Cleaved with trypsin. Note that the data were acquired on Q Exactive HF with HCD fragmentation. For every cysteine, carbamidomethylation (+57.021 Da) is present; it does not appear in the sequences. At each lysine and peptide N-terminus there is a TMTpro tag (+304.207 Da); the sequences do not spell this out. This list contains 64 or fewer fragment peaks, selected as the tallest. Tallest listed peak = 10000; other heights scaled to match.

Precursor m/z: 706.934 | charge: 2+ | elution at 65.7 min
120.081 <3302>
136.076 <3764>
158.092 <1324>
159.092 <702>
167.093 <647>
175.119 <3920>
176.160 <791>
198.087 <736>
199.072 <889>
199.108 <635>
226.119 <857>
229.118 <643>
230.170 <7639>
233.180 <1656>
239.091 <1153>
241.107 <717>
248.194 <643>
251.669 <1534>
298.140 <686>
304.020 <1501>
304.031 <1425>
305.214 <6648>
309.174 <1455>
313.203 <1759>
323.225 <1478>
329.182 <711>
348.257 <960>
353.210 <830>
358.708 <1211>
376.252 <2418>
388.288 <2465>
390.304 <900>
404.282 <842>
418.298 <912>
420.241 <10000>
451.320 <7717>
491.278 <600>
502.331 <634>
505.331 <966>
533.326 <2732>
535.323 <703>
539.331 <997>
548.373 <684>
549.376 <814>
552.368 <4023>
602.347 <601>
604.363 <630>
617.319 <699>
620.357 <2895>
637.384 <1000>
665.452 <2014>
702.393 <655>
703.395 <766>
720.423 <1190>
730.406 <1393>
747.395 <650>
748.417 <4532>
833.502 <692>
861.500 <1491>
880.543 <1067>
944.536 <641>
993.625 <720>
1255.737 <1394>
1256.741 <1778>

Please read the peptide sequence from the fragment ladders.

The precursor, m/z 706.934 with charge state 2+, has neutral mass 1411.853 Da.

y series, read from the C-terminus, beginning at water plus a proton (19.018):
y1 451.320: +432.302 = K(+304.21)
y2 552.368: +101.048 = T
y3 665.452: +113.084 = L/I
y5 880.543: +215.091 = possibly N + T, or Q + S (order not shown)
y6 993.625: +113.082 = L/I
MH+ minus the last y ion: 419.24 = D with the terminal +304.21

b ladder from the N-terminus, baseline proton = 1.007:
b1 420.241: +419.234 = D with the terminal +304.21
b2 533.326: +113.085 = L/I
b3 620.357: +87.031 = S
b4 748.417: +128.060 = Q
b5 861.500: +113.083 = L/I
Gap between the last b ion and the whole peptide (MH+, less water): 533.35 = possibly K(+304.21) + T (order not shown)

The assignment is DLSQLTK, and calculation gives its mass as 1411.853 Da. Telling L from I takes more than these masses.

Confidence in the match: 0.99
Peak assignments:
305.214 cleaved tag
329.182 int(LSQ)
420.241 b1
451.320 y1
505.331 a2
533.326 b2
552.368 y2
602.347 b3-H2O
620.357 b3
665.452 y3
720.423 a4
730.406 b4-H2O
748.417 b4
833.502 a5
861.500 b5
880.543 y5
944.536 b6-H2O
993.625 y6